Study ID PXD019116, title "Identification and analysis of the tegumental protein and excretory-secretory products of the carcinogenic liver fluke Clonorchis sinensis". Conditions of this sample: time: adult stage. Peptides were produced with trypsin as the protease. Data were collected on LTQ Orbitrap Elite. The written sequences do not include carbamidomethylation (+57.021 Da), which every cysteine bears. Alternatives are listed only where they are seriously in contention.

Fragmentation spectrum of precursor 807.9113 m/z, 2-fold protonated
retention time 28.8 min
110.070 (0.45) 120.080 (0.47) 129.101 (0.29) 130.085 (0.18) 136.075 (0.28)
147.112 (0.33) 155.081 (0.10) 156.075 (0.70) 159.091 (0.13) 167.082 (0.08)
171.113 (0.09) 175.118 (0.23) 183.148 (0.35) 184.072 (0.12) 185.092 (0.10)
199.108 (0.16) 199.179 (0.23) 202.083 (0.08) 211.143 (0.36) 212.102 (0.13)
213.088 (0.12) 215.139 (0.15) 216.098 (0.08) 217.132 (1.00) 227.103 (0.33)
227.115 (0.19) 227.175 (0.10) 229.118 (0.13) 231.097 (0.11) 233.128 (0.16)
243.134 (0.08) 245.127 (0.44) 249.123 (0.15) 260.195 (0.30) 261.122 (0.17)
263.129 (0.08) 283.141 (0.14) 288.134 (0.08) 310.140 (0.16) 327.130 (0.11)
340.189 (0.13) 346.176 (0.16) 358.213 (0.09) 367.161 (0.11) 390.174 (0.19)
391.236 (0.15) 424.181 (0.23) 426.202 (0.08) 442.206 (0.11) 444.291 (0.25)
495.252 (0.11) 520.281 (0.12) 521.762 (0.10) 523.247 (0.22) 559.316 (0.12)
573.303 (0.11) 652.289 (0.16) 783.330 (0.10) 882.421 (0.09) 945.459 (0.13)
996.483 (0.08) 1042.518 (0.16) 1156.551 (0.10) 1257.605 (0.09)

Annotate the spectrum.
147.112 -> y1, 260.195 -> y2, 391.236 -> y3, 520.281 -> y4, 945.459 -> y8, 1042.518 -> y9, 521.762 -> y9++, 1156.551 -> y11, 1257.605 -> y12, 211.143 -> b2, 358.213 -> b3, 573.303 -> b6, 882.421 -> b9, 996.483 -> b10, 129.101 -> y1-H2O, 130.085 -> y1-NH3, 183.148 -> a2, 212.102 -> internal GGP, 216.098 -> internal TGG, 310.140 -> internal PPD, 327.130 -> internal PDN, 346.176 -> internal PFT, 367.161 -> internal GPPD, 424.181 -> internal PPDN, 523.247 -> internal PPDNV, 652.289 -> internal PPDNVE, 120.080 -> Imm-F

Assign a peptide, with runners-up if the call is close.
IPFTGGPPDNVEMLK 99%

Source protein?
non-specific serine/threonine protein kinase (CLF_103301, G7Y9I6, Clonorchis sinensis), residues 1045 to 1059 (other genes whose proteins hold it: 1).

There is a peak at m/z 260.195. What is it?
At m/z 260.195: y2, corresponding to the last 2 residues (LK), charge 1+.